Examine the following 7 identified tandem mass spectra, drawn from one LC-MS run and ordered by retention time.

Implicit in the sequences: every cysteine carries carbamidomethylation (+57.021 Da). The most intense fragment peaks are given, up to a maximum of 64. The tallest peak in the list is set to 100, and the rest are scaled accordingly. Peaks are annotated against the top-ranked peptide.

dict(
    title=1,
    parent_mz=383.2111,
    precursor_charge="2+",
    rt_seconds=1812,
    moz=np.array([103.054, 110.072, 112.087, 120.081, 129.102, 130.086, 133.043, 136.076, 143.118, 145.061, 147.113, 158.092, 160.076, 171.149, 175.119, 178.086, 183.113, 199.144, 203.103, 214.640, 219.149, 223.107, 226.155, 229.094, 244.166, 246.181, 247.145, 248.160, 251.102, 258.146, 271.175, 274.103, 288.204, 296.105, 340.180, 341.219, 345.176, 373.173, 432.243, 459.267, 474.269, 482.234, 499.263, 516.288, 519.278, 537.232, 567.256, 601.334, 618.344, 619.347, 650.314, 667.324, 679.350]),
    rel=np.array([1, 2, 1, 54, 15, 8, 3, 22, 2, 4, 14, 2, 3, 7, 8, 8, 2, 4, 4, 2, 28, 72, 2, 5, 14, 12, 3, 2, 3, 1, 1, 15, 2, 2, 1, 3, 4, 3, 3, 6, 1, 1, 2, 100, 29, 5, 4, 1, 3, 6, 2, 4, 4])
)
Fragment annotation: immonium F at 120.081, y1-H2O at 129.102, y1-NH3 at 130.086, y1 at 147.113, a2 at 219.149, y2 at 246.181, b2 at 247.145, internal SGE at 274.103, internal VSGE at 373.173, y4 at 432.243, y5 at 519.278, y6 at 618.344
ID: FVSGEVK 0.99
Modifications: none
Calculated monoisotopic mass: 764.4069 Da
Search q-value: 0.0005

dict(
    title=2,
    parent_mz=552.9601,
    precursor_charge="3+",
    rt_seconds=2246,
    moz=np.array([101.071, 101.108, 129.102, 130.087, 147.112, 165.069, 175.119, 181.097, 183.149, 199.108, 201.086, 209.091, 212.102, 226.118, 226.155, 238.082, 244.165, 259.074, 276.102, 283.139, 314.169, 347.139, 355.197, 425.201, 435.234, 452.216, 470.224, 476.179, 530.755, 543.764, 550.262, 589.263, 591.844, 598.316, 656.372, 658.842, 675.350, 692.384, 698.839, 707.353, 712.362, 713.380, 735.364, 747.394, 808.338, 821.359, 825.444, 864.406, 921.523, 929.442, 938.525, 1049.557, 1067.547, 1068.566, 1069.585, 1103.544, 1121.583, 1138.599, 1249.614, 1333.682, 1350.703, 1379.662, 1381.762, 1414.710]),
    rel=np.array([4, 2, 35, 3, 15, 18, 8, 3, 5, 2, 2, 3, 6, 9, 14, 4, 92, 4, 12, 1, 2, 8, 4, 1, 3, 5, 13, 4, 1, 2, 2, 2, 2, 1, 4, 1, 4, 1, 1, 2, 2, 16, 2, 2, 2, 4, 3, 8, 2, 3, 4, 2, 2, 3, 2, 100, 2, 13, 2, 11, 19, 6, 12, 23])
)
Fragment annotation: immonium Q at 101.071, immonium K at 101.108, y1-H2O at 129.102, y1-NH3 at 130.087, y1 at 147.112, b2-CH4SO at 212.102, y2-H2O at 226.155, y2 at 244.165, b2-NH3 at 259.074, b2 at 276.102, b3-CH4SO at 283.139, internal AEL at 314.169, b3 at 347.139, internal KPE at 355.197, internal PEKD at 470.224, b4 at 476.179, b5 at 589.263, y5-H2O at 598.316, b12-NH3++ at 698.839, b12++ at 707.353, y6 at 713.380, y12 at 1381.762
ID: M[Oxidation]QAELLNKPEKDPK 0.99
Modifications: oxidation on M1
Calculated monoisotopic mass: 1655.8553 Da
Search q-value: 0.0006

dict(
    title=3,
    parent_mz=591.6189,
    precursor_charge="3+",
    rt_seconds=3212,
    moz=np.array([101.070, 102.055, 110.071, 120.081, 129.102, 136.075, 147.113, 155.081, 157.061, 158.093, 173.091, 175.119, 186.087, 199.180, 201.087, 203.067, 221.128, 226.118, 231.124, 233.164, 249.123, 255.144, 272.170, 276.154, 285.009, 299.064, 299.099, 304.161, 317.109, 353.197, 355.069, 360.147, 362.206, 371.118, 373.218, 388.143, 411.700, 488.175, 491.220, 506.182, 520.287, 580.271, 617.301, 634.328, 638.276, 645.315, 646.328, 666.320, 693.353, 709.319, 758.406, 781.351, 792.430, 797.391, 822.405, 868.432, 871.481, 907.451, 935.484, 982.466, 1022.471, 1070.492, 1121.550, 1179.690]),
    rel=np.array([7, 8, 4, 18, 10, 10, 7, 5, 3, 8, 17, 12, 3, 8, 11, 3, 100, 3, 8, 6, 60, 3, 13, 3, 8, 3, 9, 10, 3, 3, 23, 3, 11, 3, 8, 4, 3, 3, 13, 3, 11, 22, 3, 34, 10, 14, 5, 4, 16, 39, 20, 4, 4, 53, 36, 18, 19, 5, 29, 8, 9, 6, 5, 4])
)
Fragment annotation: immonium E at 102.055, immonium H at 110.071, immonium F at 120.081, y1-NH3 at 158.093, a2 at 173.091, y1 at 175.119, b2 at 201.087, b5-H2O++ at 249.123, y2 at 304.161, b9++ at 491.220, y4 at 580.271, y5 at 693.353, y6 at 792.430, y7 at 907.451, y8 at 1022.471, y9 at 1121.550
ID: AEADKHVDDVLFEER 0.99
Modifications: none
Calculated monoisotopic mass: 1771.8377 Da
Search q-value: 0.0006
Looks chimeric with: TFLLAM[Oxidation]QSEK [z=2] - y1 at 147.113, y2 at 276.154, b3 at 362.206, y5 at 638.276, y6 at 709.319, y7 at 822.405, y8 at 935.484

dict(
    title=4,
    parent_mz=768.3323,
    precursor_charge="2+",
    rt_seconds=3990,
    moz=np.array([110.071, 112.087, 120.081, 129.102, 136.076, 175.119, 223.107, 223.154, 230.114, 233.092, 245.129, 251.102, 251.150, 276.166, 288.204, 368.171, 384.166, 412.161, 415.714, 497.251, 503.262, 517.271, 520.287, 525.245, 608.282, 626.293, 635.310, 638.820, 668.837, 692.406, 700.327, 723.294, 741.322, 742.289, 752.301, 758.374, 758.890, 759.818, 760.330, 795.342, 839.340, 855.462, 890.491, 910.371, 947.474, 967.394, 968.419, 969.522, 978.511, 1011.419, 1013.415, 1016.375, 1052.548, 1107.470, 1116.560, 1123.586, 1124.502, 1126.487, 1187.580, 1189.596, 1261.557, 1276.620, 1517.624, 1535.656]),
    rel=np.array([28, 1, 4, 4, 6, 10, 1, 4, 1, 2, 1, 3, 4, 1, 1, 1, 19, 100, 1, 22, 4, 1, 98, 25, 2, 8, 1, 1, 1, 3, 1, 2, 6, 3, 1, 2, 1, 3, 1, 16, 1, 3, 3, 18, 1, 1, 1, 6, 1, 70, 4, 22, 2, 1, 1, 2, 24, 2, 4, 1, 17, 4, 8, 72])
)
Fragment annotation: immonium H at 110.071, immonium R-NH3 at 112.087, immonium F at 120.081, immonium Y at 136.076, y1 at 175.119, internal HI-CO at 223.154, internal PF at 245.129, internal HI at 251.150, y2 at 276.166, a3 at 384.166, b3 at 412.161, a4 at 497.251, y4-NH3 at 503.262, y4 at 520.287, b4 at 525.245, b5-H2O at 608.282, b5 at 626.293, y5 at 635.310, b6 at 741.322, prec-NH3++ at 759.818, y6 at 795.342, y7 at 910.371, y8 at 1011.419, b8 at 1016.375, y9-NH3 at 1107.470, y9 at 1124.502, y10 at 1261.557, prec at 1535.656
ID: [Gln->pyro-Glu]-QYHITDCDPFTR 0.99
Modifications: cyclisation to pyroglutamate on the N-terminus
Calculated monoisotopic mass: 1534.6511 Da
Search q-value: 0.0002

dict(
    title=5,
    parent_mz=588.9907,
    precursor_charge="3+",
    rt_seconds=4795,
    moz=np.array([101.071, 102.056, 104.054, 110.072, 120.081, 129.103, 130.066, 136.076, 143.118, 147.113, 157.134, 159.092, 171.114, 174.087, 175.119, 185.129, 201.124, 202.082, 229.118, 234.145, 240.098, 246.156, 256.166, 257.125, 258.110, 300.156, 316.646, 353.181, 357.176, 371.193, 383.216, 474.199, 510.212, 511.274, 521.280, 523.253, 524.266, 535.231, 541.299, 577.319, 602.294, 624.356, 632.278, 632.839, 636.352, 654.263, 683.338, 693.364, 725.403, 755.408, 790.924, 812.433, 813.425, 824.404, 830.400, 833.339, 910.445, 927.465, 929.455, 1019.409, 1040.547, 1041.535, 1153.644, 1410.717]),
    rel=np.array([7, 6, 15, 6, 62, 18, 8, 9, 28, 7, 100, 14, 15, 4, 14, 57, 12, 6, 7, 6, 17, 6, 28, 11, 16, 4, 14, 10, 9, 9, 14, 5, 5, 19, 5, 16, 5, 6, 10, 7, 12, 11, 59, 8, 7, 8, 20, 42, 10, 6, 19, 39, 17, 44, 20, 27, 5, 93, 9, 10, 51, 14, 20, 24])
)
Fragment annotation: immonium Q at 101.071, immonium E at 102.056, immonium H at 110.072, internal AV-CO at 143.118, a2 at 157.134, internal AV at 171.114, y1 at 175.119, b2 at 185.129, internal EQ-H2O at 240.098, y2 at 246.156, b3 at 256.166, internal EQ at 258.110, internal AVE at 300.156, internal EQL-H2O at 353.181, internal VEQ at 357.176, internal EQL at 371.193, y3 at 383.216, y4 at 511.274, y10++ at 577.319, y5 at 624.356, y11-NH3++ at 632.839, y6 at 725.403, y13++ at 755.408, y14++ at 790.924, y7 at 812.433, y8-NH3 at 910.445, y8 at 927.465, b10 at 1040.547, y10 at 1153.644, y12 at 1410.717
ID: AIAVEQLIDSTLQHAR 0.99
Modifications: none
Calculated monoisotopic mass: 1763.9530 Da
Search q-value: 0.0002
Looks chimeric with: DIKPDNFLMGLGTMSK [z=3] - y1 at 147.113, b2 at 229.118, y2 at 234.145, y5 at 523.253, b6 at 683.338, y7 at 693.364, y8 at 824.404, b7 at 830.400

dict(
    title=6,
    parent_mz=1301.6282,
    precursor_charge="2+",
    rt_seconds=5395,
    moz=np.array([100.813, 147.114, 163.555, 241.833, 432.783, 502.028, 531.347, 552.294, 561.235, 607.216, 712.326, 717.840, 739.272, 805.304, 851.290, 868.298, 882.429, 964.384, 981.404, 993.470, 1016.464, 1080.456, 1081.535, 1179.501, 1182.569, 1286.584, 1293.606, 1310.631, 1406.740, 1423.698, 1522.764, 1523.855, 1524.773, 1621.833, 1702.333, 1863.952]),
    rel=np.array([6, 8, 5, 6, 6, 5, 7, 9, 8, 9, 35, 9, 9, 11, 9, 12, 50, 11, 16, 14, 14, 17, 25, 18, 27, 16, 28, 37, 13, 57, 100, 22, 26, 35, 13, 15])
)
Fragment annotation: y1 at 147.114, y4 at 552.294, b6-H2O at 607.216, y5 at 712.326, b7 at 739.272, b8-NH3 at 851.290, b8 at 868.298, y7 at 882.429, b9-NH3 at 964.384, b9 at 981.404, y8-NH3 at 993.470, b10-CH4SO at 1016.464, b10 at 1080.456, y9 at 1081.535, b11 at 1179.501, y10 at 1182.569, y11-NH3 at 1293.606, y11 at 1310.631, y12 at 1423.698, y13 at 1522.764, y14 at 1621.833, y16 at 1863.952
ID: AGFDSM[Oxidation]NELVVIQTAQGLCEYIK 0.99
Modifications: oxidation on M6
Calculated monoisotopic mass: 2601.2455 Da
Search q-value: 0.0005

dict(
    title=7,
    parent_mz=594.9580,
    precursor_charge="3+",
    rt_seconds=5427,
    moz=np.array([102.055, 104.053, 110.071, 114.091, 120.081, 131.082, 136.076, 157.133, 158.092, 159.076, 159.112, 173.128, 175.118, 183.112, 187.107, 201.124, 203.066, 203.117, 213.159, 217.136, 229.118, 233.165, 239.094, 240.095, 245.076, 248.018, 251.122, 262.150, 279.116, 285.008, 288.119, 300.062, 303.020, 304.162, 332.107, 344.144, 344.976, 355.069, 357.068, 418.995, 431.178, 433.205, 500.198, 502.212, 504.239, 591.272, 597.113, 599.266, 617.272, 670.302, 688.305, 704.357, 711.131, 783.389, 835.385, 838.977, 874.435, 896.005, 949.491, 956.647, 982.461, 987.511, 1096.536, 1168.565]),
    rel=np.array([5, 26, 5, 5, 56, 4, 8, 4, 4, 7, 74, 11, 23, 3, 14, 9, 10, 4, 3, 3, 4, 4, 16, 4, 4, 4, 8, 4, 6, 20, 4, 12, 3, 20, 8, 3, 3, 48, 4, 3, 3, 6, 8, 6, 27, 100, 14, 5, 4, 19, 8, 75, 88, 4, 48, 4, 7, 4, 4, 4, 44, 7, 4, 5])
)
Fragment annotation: immonium E at 102.055, immonium M at 104.053, immonium F at 120.081, internal SA-CO at 131.082, y1-NH3 at 158.092, internal SA at 159.076, a2 at 159.112, internal IS-CO at 173.128, y1 at 175.118, internal IS-H2O at 183.112, b2 at 187.107, internal IS at 201.124, internal SD at 203.066, internal EV at 229.118, internal DE at 245.076, internal FM-CO at 251.122, internal FM at 279.116, internal SAE at 288.119, y2 at 304.162, internal SDE at 332.107, internal DEV at 344.144, internal VSDE at 431.178, y3 at 433.205, b5-H2O at 500.198, y4 at 504.239, y5 at 591.272, b6-H2O at 599.266, b6 at 617.272, b7-H2O at 670.302, b7 at 688.305, y6 at 704.357, b8-H2O at 783.389, y7 at 835.385, y8 at 982.461
ID: SVSDEVAIFMISAEER 0.99
Modifications: none
Calculated monoisotopic mass: 1781.8506 Da
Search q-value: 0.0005

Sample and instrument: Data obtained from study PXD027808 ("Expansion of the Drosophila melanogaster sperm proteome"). The origin of the sample is Drosophila melanogaster. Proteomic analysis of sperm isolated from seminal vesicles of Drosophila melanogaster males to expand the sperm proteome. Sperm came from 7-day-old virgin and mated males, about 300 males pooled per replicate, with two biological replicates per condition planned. Conditions of this sample: strain: w1118; material: sperm from seminal vesicles; time: 7 days old; medium: cornmeal medium. The digesting enzyme was trypsin. Acquired on Q Exactive.